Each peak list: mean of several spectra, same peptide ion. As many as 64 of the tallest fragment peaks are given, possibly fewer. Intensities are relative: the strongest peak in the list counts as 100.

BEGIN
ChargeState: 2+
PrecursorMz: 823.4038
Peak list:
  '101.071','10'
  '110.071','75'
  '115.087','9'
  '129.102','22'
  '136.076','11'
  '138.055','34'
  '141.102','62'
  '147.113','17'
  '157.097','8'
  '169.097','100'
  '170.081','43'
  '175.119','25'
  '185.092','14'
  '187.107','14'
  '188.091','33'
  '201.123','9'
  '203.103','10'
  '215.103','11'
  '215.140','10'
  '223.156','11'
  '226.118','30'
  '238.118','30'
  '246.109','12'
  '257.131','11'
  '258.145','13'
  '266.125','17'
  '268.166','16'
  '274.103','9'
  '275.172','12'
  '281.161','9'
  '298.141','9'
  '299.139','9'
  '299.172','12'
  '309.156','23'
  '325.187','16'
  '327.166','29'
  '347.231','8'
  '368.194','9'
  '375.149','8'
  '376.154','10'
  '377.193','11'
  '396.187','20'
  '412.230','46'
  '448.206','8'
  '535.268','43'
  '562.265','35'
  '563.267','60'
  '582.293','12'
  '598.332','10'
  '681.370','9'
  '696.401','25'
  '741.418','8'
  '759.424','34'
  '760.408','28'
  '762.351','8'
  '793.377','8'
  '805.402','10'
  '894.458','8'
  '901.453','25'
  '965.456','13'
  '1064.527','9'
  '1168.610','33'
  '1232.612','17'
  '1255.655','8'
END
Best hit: PASASPAVGYM[Oxidation]SVHQK
Confidence: very high, 99%
Molecular formula: C71H112N20O23S
Calculated monoisotopic mass: 1644.7930 Da
Bond coverage: 10 of 15
Fragment annotation: 101.071: Imm-Q, 110.071: Imm-H, 129.102: y1-H2O, 136.076: Imm-Y, 141.102: a2, 147.113: y1, 157.097: internal VG, 169.097: b2, 185.092: internal SP, 187.107: internal SV, 238.118: b3-H2O, 246.109: internal SAS, 258.145: y2-NH3, 266.125: internal HQ, 268.166: internal PAV, 275.172: y2, 299.172: a4, 309.156: b4-H2O, 325.187: internal PAVG, 327.166: b4, 396.187: b5-H2O, 412.230: y3, 582.293: b7, 598.332: y5, 681.370: b8, 901.453: b10, 965.456: y8, 1064.527: y9, 1168.610: y11-CH4SO, 1232.612: y11, 1255.655: y12-CH4SO

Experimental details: Sample species: Escherichia coli. The peptide ions were fragmented by HCD.